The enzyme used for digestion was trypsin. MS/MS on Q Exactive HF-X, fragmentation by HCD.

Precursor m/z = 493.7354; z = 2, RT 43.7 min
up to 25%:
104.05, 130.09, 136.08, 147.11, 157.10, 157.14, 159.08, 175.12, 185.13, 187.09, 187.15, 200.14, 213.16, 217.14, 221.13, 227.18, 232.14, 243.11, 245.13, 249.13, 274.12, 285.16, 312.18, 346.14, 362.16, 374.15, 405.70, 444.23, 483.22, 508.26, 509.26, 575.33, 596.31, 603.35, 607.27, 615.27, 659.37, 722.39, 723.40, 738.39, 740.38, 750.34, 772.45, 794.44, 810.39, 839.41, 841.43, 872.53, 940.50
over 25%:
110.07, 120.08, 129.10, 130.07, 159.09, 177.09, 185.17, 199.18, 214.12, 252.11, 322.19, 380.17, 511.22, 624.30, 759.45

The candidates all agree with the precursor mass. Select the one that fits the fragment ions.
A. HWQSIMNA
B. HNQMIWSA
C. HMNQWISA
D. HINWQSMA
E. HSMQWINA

B, peptide HNQMIWSA.

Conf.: good
Assigned peaks: 177.09 is y2; 252.11 is b2; 380.17 is b3; 511.22 is b4; 624.30 is b5; 810.39 is b6; 405.70 is b6++; 159.08 is y2-H2O; 362.16 is b3-H2O; 607.27 is b5-NH3; 483.22 is a4; 596.31 is a5; 374.15 is internal-NQM; 104.05 is immonium M; 110.07 is immonium H; 159.09 is immonium W